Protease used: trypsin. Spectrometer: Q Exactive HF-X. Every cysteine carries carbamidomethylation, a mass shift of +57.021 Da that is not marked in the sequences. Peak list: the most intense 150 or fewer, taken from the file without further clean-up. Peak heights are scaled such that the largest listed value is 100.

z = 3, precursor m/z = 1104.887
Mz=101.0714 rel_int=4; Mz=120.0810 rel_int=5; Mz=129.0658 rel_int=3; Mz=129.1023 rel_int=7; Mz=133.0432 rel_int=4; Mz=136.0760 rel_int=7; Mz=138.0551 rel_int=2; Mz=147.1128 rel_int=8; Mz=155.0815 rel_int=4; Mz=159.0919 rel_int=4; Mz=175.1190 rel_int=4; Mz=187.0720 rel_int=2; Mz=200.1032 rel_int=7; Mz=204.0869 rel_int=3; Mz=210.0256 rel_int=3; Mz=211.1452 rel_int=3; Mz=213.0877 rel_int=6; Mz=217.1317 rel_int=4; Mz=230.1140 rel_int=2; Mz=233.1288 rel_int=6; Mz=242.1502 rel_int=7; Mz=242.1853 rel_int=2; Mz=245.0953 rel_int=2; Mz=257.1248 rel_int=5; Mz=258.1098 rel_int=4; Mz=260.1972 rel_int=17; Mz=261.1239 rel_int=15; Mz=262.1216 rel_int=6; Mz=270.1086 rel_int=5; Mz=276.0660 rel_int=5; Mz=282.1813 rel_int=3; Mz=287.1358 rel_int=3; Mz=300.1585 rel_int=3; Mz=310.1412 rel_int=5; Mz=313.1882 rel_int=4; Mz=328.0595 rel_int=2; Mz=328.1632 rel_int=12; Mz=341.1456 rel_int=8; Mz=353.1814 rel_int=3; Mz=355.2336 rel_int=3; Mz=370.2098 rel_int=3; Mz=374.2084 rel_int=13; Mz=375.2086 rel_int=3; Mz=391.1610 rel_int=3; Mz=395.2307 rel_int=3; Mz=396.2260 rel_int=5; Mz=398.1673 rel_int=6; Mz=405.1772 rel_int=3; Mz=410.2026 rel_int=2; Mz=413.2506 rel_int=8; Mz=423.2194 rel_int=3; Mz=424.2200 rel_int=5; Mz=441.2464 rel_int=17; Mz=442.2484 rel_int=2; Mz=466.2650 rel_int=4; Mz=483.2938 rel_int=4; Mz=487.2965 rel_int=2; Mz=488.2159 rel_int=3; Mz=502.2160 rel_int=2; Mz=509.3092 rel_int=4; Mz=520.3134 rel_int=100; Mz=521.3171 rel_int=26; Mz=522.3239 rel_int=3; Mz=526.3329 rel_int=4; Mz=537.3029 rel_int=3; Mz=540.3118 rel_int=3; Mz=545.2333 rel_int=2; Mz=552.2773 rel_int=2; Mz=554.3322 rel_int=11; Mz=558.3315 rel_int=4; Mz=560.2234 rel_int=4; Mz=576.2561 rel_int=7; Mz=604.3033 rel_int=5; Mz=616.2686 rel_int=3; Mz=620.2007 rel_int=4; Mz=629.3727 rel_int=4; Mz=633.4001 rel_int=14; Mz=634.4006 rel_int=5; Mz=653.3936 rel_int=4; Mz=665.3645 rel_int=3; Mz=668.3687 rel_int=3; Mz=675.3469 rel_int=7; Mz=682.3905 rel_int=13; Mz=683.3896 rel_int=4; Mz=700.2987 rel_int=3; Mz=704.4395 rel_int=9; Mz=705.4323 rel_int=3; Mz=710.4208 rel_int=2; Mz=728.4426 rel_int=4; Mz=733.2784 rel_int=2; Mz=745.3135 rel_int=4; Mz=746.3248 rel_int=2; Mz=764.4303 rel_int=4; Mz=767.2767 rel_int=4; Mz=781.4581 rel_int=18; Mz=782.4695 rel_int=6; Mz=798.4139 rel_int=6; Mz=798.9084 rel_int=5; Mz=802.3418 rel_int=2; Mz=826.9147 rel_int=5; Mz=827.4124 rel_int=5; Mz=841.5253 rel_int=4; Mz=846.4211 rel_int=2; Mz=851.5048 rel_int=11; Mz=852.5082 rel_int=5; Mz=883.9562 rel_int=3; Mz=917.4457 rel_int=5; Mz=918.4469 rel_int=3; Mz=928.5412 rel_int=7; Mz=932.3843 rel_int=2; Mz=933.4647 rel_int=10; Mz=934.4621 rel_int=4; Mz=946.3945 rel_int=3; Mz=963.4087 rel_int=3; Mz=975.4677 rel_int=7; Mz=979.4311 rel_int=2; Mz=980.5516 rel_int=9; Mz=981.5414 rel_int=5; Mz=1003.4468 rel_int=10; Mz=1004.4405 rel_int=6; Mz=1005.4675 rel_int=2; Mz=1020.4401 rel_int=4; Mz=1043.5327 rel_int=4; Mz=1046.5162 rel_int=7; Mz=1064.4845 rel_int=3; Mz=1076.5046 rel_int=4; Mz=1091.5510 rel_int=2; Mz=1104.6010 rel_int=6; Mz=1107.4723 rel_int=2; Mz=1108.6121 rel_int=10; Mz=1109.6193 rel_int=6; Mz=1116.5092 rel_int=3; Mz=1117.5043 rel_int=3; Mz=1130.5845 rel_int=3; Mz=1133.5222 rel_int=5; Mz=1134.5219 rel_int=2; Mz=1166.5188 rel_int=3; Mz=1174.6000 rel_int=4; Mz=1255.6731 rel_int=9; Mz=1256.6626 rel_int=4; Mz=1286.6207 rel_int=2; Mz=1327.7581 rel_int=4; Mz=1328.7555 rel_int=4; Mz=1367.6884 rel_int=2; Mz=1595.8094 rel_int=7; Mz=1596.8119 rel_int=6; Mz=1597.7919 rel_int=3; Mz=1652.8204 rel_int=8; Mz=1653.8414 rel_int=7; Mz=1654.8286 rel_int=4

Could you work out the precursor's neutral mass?
3311.639 Da, obtained as 3 × (m/z − 1.00728).

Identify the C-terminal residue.
Lysine, symbol K.

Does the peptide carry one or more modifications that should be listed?
None.

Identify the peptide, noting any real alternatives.
AGAQILQVFDSCAGELGPDQFQEFALPYLK, 90%

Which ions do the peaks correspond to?
520.3134	y4+
521.3171	y4+ iso1
781.4581	b8+
441.2464	b5+
260.1972	y2+
261.1239	int PY
633.4001	y5+
374.2084	int LPY
682.3905	b7+
328.1632	b4+
554.3322	b6+
851.5048	y7+
1108.6121	y9+
1255.6731	y10+
980.5516	y8+
704.4395	y6+
1652.8204	y14+
147.1128	y1+
341.1456	int PDQ
413.2506	a5+
242.1502	int QI
928.5412	b9+
136.0760	imm Y
200.1032	b3+
129.1023	y1-H2O+
1595.8094	y13+
1596.8119	y13+ iso1
213.0877	int PD
798.4139	y13++
1109.6193	y9+ iso1
233.1288	int PY-CO
398.1673	int GPDQ
424.2200	b5-NH3+
798.9084	y13++ iso1
852.5082	y7+ iso1
257.1248	int GAQ
120.0810	imm F
634.4006	y5+ iso1
270.1086	int GPD
827.4124	y14++ iso1
826.9147	y14++
526.3329	a6+
683.3896	b7+ iso1
764.4303	b8-NH3+
313.1882	int AQI
155.0815	int GP
133.0432	imm C(cam)
101.0714	a2+
745.3135	int PDQFQE
483.2938	int QILQ
258.1098	int QE
405.1772	int FQE
665.3645	b7-NH3+
375.2086	int LPY iso1
355.2336	int QIL
522.3239	y4+ iso2
488.2159	int PDQF
537.3029	b6-NH3+
129.0658	b2+
211.1452	int LP
391.1610	int DQF
282.1813	int ALP
1130.5845	b11+
300.1585	int GEL
370.2098	int GAQI
442.2484	b5+ iso1
230.1140	int QE-CO
242.1853	y2-H2O+
187.0720	int GE

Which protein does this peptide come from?
Uroporphyrinogen decarboxylase (DPMN_083574, A0A9D4BB84, Dreissena polymorpha), residues 243 to 272.

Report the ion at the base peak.
For m/z 520.3134, the assignment is y4+: the last 4 residues (PYLK), charge 1+.

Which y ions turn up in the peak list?
y1, y2, y4, y5, y6, y7, y8, y9, y10, y13 and y14.

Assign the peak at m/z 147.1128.
The ion observed at m/z 147.1128 is y1+. It represents the last residue (K), charge 1+.